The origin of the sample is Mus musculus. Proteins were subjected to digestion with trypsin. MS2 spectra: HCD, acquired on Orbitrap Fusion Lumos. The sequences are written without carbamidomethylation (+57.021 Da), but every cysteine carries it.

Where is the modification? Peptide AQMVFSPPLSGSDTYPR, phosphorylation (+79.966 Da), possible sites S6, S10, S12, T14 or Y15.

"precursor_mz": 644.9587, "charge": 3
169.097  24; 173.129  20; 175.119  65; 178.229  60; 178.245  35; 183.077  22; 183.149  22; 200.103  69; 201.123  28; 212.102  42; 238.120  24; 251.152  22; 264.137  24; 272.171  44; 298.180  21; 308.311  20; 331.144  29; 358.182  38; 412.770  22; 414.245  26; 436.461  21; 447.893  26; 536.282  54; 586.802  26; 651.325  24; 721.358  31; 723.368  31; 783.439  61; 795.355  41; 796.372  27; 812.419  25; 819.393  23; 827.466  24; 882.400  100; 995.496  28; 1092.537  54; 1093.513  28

S6 is the site: AQMVFS[Phospho]PPLSGSDTYPR. Ion evidence (y8 at 882.400 and y10 at 1092.537) fits S6, not S10. A fit to y7 at 795.355, y8 at 882.400 and y10 at 1092.537 is obtained with S6 and not with S12. The evidence from y4 at 536.282, y8 at 882.400 and y10 at 1092.537 fits S6 and not T14.

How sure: 0.99
Peaks accounted for: 882.40 (y8), 200.10 (b2), 175.12 (y1), 1092.54 (y10), 536.28 (y4), 272.17 (y2), 795.36 (y7), 331.14 (b3), 183.08 (b2-NH3)